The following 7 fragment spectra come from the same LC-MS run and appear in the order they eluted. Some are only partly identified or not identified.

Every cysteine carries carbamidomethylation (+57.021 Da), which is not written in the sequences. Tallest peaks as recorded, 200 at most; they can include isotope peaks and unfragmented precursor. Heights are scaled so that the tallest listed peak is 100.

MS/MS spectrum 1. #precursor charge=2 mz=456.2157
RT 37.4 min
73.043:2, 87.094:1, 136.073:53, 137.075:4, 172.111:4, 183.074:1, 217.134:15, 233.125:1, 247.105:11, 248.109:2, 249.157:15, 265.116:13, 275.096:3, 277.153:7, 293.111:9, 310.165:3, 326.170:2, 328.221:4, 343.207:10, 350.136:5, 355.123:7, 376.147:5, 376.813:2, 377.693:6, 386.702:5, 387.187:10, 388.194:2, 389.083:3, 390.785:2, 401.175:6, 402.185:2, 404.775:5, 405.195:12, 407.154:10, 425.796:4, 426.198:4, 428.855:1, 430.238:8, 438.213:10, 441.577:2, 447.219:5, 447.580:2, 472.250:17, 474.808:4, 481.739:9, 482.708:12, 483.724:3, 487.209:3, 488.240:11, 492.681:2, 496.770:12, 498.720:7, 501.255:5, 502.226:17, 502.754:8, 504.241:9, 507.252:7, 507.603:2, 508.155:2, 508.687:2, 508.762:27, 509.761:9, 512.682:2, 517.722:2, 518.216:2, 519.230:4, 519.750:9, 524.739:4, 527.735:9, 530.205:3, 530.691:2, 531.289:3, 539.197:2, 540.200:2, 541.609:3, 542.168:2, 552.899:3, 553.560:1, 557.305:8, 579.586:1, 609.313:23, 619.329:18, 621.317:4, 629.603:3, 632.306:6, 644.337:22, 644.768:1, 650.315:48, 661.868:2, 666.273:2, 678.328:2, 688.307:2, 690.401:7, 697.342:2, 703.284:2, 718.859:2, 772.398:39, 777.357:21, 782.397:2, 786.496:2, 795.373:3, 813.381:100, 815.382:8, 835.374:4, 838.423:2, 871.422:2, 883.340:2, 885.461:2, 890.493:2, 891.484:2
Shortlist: not identified

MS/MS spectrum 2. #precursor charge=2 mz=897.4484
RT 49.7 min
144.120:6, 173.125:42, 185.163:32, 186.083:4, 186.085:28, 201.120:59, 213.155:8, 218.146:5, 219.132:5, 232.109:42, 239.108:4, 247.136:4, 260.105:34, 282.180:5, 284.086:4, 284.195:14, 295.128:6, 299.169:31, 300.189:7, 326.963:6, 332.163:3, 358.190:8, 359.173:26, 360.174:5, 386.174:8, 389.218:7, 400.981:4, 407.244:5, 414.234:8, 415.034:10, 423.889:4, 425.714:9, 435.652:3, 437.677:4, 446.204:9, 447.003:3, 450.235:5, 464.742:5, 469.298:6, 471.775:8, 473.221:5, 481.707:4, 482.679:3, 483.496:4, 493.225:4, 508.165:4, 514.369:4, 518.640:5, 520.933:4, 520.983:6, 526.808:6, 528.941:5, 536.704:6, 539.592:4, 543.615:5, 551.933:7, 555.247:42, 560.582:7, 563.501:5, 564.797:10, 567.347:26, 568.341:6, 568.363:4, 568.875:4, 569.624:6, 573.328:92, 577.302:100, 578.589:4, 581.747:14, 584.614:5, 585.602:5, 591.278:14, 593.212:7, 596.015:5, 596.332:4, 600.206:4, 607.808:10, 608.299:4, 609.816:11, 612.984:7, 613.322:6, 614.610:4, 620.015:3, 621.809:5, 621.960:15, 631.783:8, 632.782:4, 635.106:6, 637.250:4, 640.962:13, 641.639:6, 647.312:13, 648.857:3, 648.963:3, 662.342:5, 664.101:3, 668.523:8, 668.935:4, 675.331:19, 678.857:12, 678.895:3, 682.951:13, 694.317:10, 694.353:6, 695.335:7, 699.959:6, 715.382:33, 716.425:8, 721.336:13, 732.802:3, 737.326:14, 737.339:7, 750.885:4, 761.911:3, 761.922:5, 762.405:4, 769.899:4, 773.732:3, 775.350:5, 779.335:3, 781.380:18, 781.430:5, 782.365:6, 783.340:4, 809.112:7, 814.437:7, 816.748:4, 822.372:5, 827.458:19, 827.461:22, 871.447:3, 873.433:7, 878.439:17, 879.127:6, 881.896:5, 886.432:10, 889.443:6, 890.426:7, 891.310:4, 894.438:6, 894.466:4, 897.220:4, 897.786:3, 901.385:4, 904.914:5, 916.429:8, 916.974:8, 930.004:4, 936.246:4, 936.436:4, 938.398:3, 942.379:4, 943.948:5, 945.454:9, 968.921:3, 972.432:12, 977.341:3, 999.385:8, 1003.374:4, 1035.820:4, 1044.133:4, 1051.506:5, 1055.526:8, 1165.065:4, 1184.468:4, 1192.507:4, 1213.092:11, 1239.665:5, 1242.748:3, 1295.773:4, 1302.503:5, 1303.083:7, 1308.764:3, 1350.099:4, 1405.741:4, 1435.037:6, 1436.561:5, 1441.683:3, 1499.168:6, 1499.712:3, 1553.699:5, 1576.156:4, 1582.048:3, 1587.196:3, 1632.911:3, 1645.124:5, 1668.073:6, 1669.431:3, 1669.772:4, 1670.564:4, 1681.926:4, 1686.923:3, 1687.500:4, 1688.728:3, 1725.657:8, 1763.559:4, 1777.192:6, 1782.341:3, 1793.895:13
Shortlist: no peptide assigned

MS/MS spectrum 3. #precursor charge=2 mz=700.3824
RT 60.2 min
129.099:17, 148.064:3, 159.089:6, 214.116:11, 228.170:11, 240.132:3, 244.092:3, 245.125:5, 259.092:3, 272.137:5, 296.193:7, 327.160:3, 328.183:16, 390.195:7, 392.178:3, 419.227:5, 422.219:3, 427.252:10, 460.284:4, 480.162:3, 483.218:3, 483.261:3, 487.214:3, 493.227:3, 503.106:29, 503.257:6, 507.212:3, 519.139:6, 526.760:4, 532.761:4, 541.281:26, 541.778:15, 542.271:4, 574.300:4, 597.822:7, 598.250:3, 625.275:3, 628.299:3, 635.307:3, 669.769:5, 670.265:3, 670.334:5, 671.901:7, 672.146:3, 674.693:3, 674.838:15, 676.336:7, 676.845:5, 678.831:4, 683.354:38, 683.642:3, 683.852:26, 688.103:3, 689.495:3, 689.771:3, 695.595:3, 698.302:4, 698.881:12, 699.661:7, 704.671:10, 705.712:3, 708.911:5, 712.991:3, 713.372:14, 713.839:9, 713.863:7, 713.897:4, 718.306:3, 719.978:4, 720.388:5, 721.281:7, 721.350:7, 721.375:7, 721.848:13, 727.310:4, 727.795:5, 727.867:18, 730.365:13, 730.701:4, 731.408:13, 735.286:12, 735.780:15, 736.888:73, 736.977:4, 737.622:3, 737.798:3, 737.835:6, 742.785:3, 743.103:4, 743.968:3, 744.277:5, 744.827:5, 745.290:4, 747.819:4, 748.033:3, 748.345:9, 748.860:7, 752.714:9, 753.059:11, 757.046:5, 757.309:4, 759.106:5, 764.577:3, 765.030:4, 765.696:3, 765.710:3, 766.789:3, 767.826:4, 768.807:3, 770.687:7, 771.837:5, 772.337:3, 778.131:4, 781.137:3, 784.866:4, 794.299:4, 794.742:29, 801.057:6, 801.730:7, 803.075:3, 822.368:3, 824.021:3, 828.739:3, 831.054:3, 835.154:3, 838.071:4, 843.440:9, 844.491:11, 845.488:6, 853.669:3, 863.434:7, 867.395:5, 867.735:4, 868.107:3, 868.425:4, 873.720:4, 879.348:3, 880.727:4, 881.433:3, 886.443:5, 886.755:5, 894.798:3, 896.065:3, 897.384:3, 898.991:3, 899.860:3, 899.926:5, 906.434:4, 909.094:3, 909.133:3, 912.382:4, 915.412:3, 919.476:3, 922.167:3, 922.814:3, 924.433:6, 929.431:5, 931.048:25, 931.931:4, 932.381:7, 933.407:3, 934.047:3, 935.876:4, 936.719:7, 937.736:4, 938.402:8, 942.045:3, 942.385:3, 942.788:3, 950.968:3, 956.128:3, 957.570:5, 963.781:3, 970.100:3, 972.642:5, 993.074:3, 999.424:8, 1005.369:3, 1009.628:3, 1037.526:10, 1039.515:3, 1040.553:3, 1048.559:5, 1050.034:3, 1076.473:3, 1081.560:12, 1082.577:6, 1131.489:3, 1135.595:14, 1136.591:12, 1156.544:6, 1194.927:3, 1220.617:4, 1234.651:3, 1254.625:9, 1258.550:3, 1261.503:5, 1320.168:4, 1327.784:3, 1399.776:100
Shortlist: unidentified

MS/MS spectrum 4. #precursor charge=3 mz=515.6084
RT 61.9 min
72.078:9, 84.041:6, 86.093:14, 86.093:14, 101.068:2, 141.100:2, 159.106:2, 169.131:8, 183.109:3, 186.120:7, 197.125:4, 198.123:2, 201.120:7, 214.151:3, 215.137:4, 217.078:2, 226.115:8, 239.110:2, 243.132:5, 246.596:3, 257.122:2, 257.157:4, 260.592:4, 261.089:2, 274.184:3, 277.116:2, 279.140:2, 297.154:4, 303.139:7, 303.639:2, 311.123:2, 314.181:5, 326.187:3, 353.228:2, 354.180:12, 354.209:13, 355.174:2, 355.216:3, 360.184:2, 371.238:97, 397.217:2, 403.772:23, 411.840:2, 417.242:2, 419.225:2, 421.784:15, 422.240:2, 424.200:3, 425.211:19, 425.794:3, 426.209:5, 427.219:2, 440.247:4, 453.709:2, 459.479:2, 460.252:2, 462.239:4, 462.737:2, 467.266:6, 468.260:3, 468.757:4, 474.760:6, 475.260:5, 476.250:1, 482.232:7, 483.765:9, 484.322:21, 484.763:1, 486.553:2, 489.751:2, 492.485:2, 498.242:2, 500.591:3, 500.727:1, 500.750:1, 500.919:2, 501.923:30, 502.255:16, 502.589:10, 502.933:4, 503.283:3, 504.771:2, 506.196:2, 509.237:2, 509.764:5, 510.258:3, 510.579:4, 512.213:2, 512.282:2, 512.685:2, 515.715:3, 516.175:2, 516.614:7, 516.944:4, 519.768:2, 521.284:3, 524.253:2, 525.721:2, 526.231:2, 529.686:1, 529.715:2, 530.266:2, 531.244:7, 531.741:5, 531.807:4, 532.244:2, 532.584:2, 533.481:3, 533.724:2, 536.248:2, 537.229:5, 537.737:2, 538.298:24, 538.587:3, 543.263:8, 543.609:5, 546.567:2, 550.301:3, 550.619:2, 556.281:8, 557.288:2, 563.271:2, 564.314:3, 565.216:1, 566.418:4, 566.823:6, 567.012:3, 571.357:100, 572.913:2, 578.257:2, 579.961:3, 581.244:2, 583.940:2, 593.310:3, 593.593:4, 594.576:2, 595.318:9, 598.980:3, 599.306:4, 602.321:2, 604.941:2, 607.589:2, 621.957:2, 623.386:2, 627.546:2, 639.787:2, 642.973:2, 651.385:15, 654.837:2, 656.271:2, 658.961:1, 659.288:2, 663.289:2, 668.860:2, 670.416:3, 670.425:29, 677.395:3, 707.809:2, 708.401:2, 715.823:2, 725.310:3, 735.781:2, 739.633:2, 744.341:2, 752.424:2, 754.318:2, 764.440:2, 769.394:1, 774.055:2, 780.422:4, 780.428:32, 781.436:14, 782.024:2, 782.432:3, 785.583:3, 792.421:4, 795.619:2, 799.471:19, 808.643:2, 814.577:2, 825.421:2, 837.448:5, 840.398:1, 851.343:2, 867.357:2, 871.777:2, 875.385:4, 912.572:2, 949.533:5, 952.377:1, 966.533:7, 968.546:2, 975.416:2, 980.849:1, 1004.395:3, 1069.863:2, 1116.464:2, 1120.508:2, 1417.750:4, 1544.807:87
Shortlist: unidentified

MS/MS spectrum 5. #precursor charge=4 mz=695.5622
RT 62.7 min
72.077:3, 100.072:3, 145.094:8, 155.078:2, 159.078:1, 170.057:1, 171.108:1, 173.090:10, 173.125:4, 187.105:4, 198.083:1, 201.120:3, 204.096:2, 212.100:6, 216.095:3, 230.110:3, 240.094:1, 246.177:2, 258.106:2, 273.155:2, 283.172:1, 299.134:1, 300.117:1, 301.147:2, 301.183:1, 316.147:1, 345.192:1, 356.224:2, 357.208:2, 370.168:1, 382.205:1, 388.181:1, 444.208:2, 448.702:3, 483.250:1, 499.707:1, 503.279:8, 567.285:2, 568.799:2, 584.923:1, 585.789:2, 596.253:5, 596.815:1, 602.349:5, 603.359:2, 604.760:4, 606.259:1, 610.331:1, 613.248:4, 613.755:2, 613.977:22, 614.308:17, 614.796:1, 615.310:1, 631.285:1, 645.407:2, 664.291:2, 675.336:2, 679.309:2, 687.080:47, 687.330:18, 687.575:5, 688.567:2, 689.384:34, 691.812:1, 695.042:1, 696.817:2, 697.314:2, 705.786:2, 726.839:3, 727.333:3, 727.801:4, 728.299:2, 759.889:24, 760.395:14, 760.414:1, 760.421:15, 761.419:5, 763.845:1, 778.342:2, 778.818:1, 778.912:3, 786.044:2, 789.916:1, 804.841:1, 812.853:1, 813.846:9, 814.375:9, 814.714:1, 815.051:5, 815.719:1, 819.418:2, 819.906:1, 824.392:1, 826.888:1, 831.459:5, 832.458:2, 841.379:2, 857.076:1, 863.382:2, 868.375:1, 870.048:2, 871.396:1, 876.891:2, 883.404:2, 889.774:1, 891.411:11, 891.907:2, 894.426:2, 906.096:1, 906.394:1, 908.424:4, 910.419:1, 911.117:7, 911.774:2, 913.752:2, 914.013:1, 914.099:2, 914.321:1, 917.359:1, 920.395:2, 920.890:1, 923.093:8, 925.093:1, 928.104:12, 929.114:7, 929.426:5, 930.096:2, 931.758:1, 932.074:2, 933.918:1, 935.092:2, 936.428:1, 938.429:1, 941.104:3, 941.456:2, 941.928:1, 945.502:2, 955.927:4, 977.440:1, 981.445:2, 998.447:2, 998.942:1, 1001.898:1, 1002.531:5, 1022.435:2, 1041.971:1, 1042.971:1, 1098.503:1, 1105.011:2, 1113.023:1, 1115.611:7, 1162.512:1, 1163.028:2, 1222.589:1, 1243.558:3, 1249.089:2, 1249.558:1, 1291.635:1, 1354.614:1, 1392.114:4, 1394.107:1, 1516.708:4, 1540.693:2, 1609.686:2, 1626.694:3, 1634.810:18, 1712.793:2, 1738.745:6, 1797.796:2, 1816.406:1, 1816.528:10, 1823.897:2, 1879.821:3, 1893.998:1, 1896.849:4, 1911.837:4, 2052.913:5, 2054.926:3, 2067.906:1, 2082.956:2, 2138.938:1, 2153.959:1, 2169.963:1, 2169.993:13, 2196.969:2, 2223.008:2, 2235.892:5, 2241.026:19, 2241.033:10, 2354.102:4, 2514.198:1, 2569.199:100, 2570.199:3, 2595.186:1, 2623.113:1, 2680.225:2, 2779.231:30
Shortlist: no confident match

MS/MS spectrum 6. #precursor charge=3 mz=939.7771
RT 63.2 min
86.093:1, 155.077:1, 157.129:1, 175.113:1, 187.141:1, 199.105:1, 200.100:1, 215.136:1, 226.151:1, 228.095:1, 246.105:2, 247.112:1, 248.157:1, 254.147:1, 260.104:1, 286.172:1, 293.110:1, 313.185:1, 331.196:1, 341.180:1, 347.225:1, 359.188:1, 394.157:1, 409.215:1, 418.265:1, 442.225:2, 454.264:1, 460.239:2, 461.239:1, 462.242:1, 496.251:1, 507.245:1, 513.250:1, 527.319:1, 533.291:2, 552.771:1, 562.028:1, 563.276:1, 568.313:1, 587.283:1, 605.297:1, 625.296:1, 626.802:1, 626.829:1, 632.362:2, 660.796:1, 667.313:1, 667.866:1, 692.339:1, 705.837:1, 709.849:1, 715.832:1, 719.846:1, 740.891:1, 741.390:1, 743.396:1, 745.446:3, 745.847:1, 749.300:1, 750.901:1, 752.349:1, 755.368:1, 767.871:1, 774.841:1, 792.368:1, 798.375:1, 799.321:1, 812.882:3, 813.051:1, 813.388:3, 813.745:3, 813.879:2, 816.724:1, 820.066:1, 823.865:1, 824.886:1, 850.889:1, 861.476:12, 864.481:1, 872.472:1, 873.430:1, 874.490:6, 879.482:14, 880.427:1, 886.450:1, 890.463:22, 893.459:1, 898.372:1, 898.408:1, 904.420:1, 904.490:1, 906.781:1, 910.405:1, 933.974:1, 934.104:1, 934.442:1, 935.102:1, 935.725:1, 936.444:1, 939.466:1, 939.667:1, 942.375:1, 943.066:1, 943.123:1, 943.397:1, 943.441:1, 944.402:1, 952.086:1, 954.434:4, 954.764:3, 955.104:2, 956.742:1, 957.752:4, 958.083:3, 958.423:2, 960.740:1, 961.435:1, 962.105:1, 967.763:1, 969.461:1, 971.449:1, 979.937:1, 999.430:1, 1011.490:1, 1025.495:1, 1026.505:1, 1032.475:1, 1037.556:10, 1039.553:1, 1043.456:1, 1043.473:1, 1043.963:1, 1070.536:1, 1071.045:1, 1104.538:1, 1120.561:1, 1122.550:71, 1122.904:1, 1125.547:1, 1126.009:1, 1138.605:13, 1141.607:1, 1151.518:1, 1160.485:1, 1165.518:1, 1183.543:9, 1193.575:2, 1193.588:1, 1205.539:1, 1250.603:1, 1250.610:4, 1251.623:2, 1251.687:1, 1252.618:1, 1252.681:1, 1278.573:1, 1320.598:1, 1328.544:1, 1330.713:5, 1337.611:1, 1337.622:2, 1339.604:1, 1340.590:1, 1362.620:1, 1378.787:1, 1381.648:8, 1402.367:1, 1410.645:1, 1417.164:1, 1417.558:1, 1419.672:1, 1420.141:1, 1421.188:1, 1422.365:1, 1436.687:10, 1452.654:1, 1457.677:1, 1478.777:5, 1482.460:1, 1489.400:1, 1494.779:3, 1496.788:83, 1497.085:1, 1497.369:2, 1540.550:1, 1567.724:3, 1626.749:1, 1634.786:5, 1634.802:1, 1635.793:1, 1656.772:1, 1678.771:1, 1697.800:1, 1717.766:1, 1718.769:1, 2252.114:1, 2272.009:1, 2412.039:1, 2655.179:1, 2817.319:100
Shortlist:
1. LATPANWQEGDPGVMGAPGTLEESYAR (toss-up)
Ions assigned: 286.172: b(3)+ | 409.215: y(3)+ | 454.264: b(5)+ | 496.251: y(4)+ | 513.250: y(9)++ | 552.771: y(10)-H2O++ | 568.313: b(6)+ | 625.296: y(5)+ | 934.104: parent-NH3+++ | 934.442: parent-NH3+++ iso1 | 1011.490: b(9)+ | 1025.495: y(9)+ | 1026.505: y(9)+ iso1 | 1032.475: y(20)++ | 1104.538: y(10)-H2O+ | 1122.550: y(10)+ | 1165.518: b(11)-H2O+ | 1183.543: b(11)+ | 1193.575: y(11)+ | 1250.603: y(12)+ | 1320.598: b(13)-NH3+ | 1337.622: b(13)+ | 1381.648: y(13)+ | 1419.672: b(14)-NH3+ | 1436.687: b(14)+ | 1567.724: b(15)+ | 1634.786: y(16)+ | 1635.793: y(16)+ iso1 | 1678.771: b(17)-NH3+ | 2817.319: parent+

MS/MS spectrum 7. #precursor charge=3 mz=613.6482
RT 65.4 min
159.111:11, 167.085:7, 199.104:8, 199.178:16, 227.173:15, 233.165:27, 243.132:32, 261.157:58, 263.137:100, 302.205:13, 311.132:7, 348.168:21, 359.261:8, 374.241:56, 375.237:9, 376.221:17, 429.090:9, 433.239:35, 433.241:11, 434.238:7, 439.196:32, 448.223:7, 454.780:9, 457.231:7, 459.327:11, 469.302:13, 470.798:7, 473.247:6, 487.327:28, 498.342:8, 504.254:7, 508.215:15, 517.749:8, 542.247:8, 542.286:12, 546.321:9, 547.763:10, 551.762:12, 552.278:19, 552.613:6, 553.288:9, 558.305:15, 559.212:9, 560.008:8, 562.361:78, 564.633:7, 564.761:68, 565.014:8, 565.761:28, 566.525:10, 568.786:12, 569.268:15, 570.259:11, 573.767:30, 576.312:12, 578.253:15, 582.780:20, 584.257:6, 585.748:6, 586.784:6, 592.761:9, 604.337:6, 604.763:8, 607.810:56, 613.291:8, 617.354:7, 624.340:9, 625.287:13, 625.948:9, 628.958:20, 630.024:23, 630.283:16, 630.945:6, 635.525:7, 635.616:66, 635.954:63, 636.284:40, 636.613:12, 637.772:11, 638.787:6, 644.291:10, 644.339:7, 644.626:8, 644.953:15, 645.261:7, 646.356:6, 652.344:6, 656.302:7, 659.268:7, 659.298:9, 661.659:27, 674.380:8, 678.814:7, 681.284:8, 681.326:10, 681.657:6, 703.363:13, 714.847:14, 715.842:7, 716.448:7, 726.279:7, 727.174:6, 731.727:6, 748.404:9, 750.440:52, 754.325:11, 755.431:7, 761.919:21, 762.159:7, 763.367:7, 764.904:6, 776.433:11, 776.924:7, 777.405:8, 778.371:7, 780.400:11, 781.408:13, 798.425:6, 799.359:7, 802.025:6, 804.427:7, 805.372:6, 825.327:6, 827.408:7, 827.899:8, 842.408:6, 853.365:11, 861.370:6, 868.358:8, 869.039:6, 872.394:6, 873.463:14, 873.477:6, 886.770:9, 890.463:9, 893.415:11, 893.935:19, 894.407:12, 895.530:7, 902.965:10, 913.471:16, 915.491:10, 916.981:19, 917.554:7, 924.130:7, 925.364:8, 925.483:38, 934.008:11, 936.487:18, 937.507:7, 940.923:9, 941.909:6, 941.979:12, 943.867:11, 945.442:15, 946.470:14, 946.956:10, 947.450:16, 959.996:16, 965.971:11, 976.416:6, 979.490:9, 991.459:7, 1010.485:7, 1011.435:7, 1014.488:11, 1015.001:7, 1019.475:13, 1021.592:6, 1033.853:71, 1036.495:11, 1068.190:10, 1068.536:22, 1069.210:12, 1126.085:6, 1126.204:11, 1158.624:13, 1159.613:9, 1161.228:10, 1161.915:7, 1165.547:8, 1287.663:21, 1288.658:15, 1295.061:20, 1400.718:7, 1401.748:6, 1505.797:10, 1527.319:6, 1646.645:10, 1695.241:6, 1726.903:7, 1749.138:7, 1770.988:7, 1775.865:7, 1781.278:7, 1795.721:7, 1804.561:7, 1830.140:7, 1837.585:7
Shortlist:
1. [Gln->pyro-Glu]-QAQQIENQIEQIGTQK (very likely)
Formula: C77H127N23O29
Intensity explained: 8%
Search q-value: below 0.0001
From protein: Prefoldin subunit beta (pfdB, A0A1N5UQ58)
Residues: 15-30
Taxon: Cuniculiplasma divulgatum
Ions assigned: 311.132: b(3)+ | 376.221: y(3)+ | 433.241: y(4)+ | 439.196: b(4)+ | 546.321: y(5)+ | 552.278: b(5)+ | 644.339: y(11)++ | 674.380: y(6)+ | 681.326: b(6)+ | 764.904: y(13)++ | 1019.475: b(9)-NH3+ | 1036.495: b(9)+ | 1158.624: y(10)+ | 1165.547: b(10)+ | 1287.663: y(11)+ | 1288.658: y(11)+ iso1 | 1400.718: y(12)+

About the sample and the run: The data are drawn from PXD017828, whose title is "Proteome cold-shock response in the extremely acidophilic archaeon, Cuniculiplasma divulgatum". Organism of origin: Cuniculiplasma divulgatum. enzyme=trypsin.